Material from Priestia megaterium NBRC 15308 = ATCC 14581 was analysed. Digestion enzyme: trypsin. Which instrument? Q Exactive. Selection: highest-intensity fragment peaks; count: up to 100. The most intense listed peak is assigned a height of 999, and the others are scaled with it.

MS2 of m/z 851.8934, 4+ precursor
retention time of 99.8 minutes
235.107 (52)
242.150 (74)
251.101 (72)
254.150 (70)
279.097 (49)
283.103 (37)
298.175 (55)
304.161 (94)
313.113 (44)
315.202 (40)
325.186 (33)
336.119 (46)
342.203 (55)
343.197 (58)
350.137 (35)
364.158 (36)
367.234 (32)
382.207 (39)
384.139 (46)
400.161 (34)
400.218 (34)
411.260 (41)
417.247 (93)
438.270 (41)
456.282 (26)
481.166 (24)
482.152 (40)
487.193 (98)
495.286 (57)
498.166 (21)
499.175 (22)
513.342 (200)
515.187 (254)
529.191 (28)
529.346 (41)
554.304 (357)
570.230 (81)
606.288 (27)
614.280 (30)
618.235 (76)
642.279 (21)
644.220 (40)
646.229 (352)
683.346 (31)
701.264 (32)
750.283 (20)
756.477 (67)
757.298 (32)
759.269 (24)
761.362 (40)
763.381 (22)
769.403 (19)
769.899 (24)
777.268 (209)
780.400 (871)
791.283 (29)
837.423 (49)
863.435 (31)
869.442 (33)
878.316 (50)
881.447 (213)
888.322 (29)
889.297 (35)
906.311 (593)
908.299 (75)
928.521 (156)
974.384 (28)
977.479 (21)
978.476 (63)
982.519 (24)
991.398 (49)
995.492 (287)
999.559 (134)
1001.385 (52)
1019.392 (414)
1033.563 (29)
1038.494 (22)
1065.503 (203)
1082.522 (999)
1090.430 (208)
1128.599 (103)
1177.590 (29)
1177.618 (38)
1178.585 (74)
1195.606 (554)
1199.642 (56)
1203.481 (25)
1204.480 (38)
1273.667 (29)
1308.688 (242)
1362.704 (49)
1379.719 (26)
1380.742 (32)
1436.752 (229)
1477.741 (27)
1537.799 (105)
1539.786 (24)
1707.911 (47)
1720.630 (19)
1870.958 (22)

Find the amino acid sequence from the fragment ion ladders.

Taking the precursor at m/z 851.8934 with its charge of 4+, we get a neutral mass of 3403.544 Da.

y ions, from the C-terminus, starting at water plus a proton (19.018):
y2 304.161: +285.143 = a gap (could be E + R, or V + W, in either order)
y3 417.247: +113.086 = L/I
y4 554.304: +137.057 = H
y5 683.346: +129.042 = E
y6 780.400: +97.054 = P
y7 881.447: +101.047 = T
y8 995.492: +114.045 = N
y9 1082.522: +87.030 = S
y10 1195.606: +113.084 = L/I
y11 1308.688: +113.082 = L/I
y12 1379.719: +71.031 = A
y13 1436.752: +57.033 = G
y14 1537.799: +101.047 = T
y16 1707.911: +170.112 = a gap (could be A + V, or G + L/I, in either order)
y17 1870.958: +163.047 = Y
What remains between the final y ion and the whole peptide (MH+)? 1533.59 = an unresolved gap

In the b series, reading runs from the N-terminus and begins at a proton (1.007):
b ion 515.187: +514.180 = an unresolved gap
b ion 646.229: +131.042 = M
b ion 777.268: +131.039 = M
b ion 906.311: +129.043 = E
b ion 1019.392: +113.081 = L/I
b ion 1090.430: +71.038 = A
b ion 1204.480: +114.050 = N

Given the precursor mass, the b ion at 1204.480 and the y ion at 1870.958 break bonds that are 330.12 apart: an unresolved gap

These singly charged ions give only part of the sequence: [gap 514.180]MMELAN[gap 330.12]Y[gap 170.112]TGALLSNTPEHL[gap 285.143]. L = Leu or Ile.

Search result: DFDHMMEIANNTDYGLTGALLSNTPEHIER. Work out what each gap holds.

514.180 Da is DFDH, whose residues add up to 514.181.
330.12 Da is NTD, whose residues add up to 330.118.
170.112 Da is GL, whose residues add up to 170.106.
285.143 Da is ER, whose residues add up to 285.144.
Peptide mass: 3403.545 Da (calculated).

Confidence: 99%
Ion assignments: 235.11: a2; 242.15: GAL internal; 251.10: DY-CO internal; 279.10: DY internal; 304.16: y2; 336.12: DYG internal; 343.20: LTGA internal; 350.14: a3; 400.16: FDH internal; 400.22: y3-NH3; 417.25: y3; 487.19: a4; 515.19: b4; 529.19: HMME internal; 554.30: y4; 606.29: PEHIE internal; 618.24: a5; 646.23: b5; 683.35: y5; 763.38: y6-NH3; 769.40: y14^2+; 769.90: y14^2+ iso1; 777.27: b6; 780.40: y6; 863.44: y7-H2O; 878.32: a7; 881.45: y7; 906.31: b7; 977.48: y8-H2O; 991.40: a8; 995.49: y8; 1001.39: b8-H2O; 1019.39: b8; 1065.50: y9-NH3; 1082.52: y9; 1090.43: b9; 1177.59: y10-H2O; 1178.59: y10-NH3; 1195.61: y10; 1204.48: b10; 1308.69: y11; 1362.70: y12-NH3; 1379.72: y12; 1436.75: y13; 1537.80: y14; 1707.91: y16; 1870.96: y17